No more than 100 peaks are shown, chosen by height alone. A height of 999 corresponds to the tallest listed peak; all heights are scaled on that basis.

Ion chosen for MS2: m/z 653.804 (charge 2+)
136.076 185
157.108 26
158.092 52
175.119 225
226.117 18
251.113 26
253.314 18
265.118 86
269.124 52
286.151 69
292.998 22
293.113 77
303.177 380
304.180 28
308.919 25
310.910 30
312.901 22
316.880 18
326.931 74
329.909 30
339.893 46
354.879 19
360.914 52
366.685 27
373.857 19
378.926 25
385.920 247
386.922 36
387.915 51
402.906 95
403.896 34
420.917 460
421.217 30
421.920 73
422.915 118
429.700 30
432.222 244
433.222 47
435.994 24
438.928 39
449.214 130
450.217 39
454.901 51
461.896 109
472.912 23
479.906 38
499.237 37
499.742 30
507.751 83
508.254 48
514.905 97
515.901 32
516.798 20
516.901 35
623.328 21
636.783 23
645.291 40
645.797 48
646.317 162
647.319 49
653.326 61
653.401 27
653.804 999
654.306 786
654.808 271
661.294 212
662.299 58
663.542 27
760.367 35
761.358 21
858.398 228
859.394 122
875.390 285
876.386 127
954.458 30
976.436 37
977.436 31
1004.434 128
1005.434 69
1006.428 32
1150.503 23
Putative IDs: {"YERPDVDEQR": 0.99}
Mods: none; Share of listed intensity explained: 70%; Protein: Dynein heavy chain, cytoplasmic (PTSG_05192, F2UAS2); Location: 3645-3654; Taxon: Salpingoeca rosetta; Neutral mass: 1305.593 Da
Interpreted peaks: 136.076 [imm Y] | 157.108 [y1-H2O] | 158.092 [y1-NH3] | 175.119 [y1] | 265.118 [a2] | 286.151 [y2-NH3] | 293.113 [b2] | 303.177 [y2] | 304.180 [y2 isotope] | 421.217 [a3] | 429.700 [y7++] | 432.222 [y3] | 433.222 [y3 isotope] | 449.214 [b3] | 450.217 [b3 isotope] | 499.237 [y8-NH3++] | 499.742 [y8-NH3++ isotope] | 507.751 [y8++] | 508.254 [y8++ isotope] | 645.291 [precursor-NH3++] | 645.797 [precursor-NH3++ isotope] | 646.317 [y5] | 647.319 [y5 isotope] | 653.804 [precursor++] | 654.306 [precursor++ isotope] | 654.808 [precursor++ 2nd isotope] | 661.294 [b5] | 662.299 [b5 isotope] | 760.367 [b6] | 858.398 [y7] | 859.394 [y7 isotope] | 875.390 [b7] | 876.386 [b7 isotope] | 976.436 [a8] | 977.436 [a8 isotope] | 1004.434 [b8] | 1005.434 [b8 isotope]

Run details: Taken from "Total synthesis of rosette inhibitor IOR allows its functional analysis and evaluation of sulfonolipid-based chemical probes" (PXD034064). The protease used was trypsin.